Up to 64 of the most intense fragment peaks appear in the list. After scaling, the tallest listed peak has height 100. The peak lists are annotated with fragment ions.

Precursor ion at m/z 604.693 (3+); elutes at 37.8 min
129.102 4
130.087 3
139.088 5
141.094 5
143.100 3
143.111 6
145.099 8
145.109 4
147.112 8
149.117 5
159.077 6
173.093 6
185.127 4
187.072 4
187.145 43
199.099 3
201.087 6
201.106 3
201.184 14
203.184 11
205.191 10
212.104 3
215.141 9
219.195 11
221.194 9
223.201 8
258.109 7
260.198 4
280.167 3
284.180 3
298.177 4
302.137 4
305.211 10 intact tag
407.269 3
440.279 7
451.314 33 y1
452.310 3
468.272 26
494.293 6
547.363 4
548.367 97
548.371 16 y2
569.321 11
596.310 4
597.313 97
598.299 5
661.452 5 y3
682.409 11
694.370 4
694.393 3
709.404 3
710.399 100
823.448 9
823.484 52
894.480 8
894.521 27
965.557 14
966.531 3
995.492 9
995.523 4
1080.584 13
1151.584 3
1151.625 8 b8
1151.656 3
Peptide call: (+304.21)-DVEISGVFIPK(+304.21)
Certainty: 0.50
Measured neutral mass: 1811.057 Da

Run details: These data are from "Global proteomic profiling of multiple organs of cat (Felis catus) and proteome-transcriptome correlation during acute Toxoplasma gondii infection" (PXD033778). The sample under study is from Felis catus. The protease here was trypsin. Spectrometer: TripleTOF 5600.